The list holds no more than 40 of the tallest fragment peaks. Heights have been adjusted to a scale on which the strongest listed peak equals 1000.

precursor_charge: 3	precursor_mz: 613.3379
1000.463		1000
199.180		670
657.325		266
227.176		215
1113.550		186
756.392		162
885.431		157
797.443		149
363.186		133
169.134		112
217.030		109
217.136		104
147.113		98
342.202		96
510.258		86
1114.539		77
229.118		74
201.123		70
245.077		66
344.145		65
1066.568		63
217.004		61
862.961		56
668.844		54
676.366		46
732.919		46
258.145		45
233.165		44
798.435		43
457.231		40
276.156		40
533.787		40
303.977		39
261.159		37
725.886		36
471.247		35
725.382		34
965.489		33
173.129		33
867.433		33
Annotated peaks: y(1) at 147.11, a(2) at 217.14, y(2)-H2O at 258.15, y(2) at 276.16, b(10) 2+ at 668.84, b(11) 2+ at 725.38, b(11) 2+ 13C at 725.89, y(11) 2+ at 732.92, y(12) 2+ at 797.44, y(13) 2+ at 862.96
Best match: LMELHRQWELLLEK
Conf.: 90%
Close rivals: none close
Chemical formula: C84H136N22O22S | Calculated monoisotopic mass: 1836.9920 Da | Share of listed intensity explained: 14% | Cleavages seen: 7 of 13 | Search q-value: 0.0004 | Source protein: Spectrin alpha chain, non-erythrocytic 1 (SPTAN1, A0A3Q1N827) | Position in protein: 124-137 | Protein's organism: Bos taurus | Measured neutral mass: 1836.992 Da
Apparently also in the isolation window: LLDEVFFSEK (2+, m/z 613.82): b(2) at 227.18, b(3) at 342.20, y(3) at 363.19, b(4) at 471.25, y(4) at 510.26, y(5) at 657.33, y(6) at 756.39, y(7) at 885.43, y(8) at 1000.46, y(9) at 1113.55

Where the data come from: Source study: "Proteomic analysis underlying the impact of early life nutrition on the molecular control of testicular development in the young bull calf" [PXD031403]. Taxon: Bos taurus. Experimental condition: material: testes parenchyma. Digestion: trypsin. Instrument: Q Exactive, HCD.